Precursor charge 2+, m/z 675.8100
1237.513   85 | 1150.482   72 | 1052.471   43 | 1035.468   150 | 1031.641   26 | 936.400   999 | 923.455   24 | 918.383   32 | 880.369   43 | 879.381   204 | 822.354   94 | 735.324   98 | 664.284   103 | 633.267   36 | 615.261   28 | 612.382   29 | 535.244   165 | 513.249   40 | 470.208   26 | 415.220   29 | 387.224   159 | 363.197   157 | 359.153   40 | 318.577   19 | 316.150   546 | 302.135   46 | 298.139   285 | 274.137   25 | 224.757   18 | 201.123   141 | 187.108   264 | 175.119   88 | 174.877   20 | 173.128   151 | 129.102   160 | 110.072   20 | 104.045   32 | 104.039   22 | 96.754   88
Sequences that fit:
1. ISDVGGSAEGDSTR (99%)
Mods: none | Formula: C52H87N17O25 | Precursor mass error: -0.3 ppm | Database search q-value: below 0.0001 | Measured neutral mass: 1349.605 Da | Order not fixed by the main ion series: G10-D11, S12-T13
Fragment assignments: 936.400 y10 | 316.150 b3 | 298.139 b3-H2O | 879.381 y9 | 535.244 y5 | 387.224 a4 | 363.197 y3 | 173.128 a2 | 1035.468 y11 | 201.123 b2 | 664.284 y6 | 735.324 y7 | 822.354 y8 | 175.119 y1 | 1237.513 y13 | 1150.482 y12 | 302.135 internal SDV | 359.153 internal SDVG | 918.383 y10-H2O | 415.220 b4

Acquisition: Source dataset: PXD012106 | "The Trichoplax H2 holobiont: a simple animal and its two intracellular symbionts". Source species: Trichoplax sp. H2. Conditions of this sample: material: whole animals. For digestion, trypsin was used. Acquired on Q Exactive with HCD.